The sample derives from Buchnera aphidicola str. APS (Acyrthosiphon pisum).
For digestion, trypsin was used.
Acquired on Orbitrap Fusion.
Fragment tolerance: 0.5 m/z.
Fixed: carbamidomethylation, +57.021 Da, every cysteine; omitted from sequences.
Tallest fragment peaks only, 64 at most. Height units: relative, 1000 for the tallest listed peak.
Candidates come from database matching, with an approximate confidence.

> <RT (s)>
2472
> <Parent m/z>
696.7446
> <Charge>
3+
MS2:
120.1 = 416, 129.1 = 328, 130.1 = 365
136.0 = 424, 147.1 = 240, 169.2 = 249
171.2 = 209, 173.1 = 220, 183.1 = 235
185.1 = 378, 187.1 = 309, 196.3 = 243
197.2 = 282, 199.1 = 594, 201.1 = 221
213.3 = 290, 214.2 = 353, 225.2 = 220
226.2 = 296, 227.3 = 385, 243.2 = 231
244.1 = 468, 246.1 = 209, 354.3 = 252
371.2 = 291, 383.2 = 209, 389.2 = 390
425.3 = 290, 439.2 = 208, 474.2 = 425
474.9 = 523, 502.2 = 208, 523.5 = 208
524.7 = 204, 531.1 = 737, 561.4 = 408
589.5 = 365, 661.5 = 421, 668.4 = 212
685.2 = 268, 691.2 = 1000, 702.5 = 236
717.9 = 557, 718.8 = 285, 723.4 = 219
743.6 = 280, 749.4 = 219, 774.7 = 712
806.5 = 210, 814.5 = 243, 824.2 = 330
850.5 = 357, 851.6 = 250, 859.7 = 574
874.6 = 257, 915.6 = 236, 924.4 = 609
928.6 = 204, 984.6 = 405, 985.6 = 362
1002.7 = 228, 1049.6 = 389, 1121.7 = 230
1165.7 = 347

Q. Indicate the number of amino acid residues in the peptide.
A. 19 residues long.

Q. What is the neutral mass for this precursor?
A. 2087.212 Da [(m/z − 1.00728) × 3].

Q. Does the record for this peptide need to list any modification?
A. Nope.

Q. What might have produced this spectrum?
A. QLEAVISLLHGAERPTILK (confident, 99%)

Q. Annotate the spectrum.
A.
129.1 → y1-H2O
147.1 → y1
187.1 → y3²⁺
214.2 → a2
225.2 → b2-NH3
243.2 → y2-NH3
371.2 → b3
425.3 → b4-NH3
474.2 → y4
561.4 → y10²⁺
691.2 → precursor-H2O³⁺
717.9 → y13²⁺
723.4 → b7-H2O
774.7 → y14²⁺
824.2 → y15²⁺
859.7 → y16²⁺
924.4 → y17²⁺
984.6 → y9
1121.7 → y10

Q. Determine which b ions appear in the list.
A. b3.

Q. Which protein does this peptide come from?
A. ATP phosphoribosyltransferase (hisG, P57200), residues 237 to 255.

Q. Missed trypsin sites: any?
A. Count: 0.

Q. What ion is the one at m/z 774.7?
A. mz=774.7; ion=y14²⁺; description=the last 14 residues (ISLLHGAERPTILK), charge 2+